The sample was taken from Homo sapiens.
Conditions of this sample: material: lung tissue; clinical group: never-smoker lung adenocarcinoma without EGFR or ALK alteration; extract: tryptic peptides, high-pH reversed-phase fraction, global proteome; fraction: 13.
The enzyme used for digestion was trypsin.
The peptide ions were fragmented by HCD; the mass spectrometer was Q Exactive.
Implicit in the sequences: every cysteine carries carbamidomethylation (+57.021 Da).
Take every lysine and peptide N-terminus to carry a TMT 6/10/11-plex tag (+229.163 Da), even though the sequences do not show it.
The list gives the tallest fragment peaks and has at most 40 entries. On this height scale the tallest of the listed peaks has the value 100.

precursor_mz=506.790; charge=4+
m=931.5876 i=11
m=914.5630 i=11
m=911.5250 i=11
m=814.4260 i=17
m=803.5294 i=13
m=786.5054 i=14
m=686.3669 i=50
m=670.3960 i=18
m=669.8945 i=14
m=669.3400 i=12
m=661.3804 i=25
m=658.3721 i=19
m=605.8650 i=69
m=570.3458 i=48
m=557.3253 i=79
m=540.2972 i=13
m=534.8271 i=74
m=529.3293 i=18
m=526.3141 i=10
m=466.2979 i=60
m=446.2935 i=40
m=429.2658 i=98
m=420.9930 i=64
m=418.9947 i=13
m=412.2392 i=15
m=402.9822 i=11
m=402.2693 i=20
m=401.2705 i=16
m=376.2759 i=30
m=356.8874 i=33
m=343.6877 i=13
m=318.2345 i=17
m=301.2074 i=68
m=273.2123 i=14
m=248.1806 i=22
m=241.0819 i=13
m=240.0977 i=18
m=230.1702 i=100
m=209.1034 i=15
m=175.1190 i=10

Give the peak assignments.
376.2759 is y1, 803.5294 is y5, 402.2693 is y5++, 931.5876 is y6, 466.2979 is y6++, 534.8271 is y7++, 356.8874 is y7+++, 570.3458 is y8++, 605.8650 is y9++, 669.8945 is y10++, 301.2074 is b1, 429.2658 is b2, 557.3253 is b3, 686.3669 is b4, 814.4260 is b5, 786.5054 is y5-NH3, 914.5630 is y6-NH3, 526.3141 is y7-NH3++, 661.3804 is y10-NH3++, 412.2392 is b2-NH3, 540.2972 is b3-NH3, 669.3400 is b4-NH3, 273.2123 is a1, 401.2705 is a2, 529.3293 is a3, 658.3721 is a4, 209.1034 is internal-AH, 230.1702 is intact tag, 670.3960 is y10++ isotope

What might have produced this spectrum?
AQQEQAAHQASLRK
Estimated confidence: 99%
Could also be: none

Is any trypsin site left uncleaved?
Yes, 1; the enzyme did not cut after R13.

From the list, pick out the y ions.
y1, y5, y6, y7, y8, y9 and y10.

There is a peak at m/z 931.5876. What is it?
The identity of the m/z 931.5876 peak is y6: the last 6 residues (QASLRK), charge 1+.